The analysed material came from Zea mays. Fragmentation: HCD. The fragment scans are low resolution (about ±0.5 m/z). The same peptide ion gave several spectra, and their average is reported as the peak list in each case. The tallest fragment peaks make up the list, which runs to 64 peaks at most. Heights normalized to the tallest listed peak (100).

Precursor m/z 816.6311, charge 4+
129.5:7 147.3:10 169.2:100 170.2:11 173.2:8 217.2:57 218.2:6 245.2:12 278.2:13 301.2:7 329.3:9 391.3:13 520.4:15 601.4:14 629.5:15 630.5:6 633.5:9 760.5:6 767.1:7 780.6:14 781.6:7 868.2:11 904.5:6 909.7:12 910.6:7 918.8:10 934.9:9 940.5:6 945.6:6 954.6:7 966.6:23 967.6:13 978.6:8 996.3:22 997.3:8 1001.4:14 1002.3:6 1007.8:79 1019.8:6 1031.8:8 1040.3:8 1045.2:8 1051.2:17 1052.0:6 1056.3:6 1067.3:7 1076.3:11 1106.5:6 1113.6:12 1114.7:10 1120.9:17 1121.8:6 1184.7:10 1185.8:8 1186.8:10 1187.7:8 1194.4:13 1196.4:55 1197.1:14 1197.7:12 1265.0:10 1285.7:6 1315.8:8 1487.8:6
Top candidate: LMSLQYHPESSPGPHDSDTAFGEFIELMK (confidence 0.99)
PTMs: none; Elemental formula: C145H215N35O47S2; Backbone bonds with an ion: 18 of 28; Residues whose order the peaks leave open: Q5-Y6, P8-D16, S17-D18
Peak labels: 147.3 y1, 217.2 a2, 245.2 b2, 278.2 y2, 391.3 y3, 520.4 y4, 633.5 y5, 780.6 y6, 781.6 y6 13C, 909.7 y7, 910.6 y7 13C, 940.5 y25^3, 966.6 y8, 967.6 y8 13C, 978.6 y26^3, 996.3 y18^2 or b27^3, 1051.2 y28^3, 1076.3 b20^2, 1113.6 y9, 1114.7 y9 13C, 1184.7 y10, 1185.8 y10 13C, 1196.4 y22^2, 1265.0 y23^2, 1285.7 y11, 1487.8 y13